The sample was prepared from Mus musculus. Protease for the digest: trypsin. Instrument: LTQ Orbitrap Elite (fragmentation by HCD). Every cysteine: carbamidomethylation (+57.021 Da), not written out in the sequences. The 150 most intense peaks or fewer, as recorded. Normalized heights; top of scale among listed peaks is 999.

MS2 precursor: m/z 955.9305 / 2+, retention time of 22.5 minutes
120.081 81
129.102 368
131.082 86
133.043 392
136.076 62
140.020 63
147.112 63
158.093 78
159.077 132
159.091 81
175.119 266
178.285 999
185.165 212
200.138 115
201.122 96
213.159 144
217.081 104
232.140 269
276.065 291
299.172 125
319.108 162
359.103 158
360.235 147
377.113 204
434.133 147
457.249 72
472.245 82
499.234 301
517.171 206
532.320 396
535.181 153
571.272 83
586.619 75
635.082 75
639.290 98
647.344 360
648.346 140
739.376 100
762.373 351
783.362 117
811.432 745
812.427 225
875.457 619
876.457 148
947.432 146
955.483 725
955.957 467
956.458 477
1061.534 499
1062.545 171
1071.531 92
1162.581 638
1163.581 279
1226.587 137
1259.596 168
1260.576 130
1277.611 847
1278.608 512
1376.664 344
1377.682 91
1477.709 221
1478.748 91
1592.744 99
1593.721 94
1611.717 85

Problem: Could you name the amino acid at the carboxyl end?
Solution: R (arginine).

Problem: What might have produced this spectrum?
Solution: SACDTVDTWLDDTAKGR (almost certain)

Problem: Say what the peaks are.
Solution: 131.08 [a_2], 133.04 [C(cam) immonium], 158.09 [y_1-NH3], 159.08 [b_2], 159.09 [W immonium], 175.12 [y_1], 200.14 [int(AK)], 201.12 [int(TV)], 217.08 [int(DT)], 232.14 [y_2], 276.07 [int(CD)], 319.11 [b_3], 359.10 [int(CDT-H2O)], 360.24 [y_3], 377.11 [int(CDT)], 434.13 [b_4], 517.17 [b_5-H2O], 532.32 [y_5], 535.18 [b_5], 647.34 [y_6], 648.35 [y_6 13C], 762.37 [y_7], 875.46 [y_8], 876.46 [y_8 13C], 1061.53 [y_9], 1062.55 [y_9 13C], 1162.58 [y_10], 1163.58 [y_10 13C], 1259.60 [y_11-H2O], 1260.58 [y_11-NH3], 1277.61 [y_11], 1278.61 [y_11 13C], 1592.74 [y_14]

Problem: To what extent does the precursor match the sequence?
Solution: The error is -0.6 ppm relative to the theoretical m/z of 955.9311.

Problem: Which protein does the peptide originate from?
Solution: Cytoplasmic dynein 1 heavy chain 1 (Dync1h1, Q9JHU4), residues 4212 to 4228.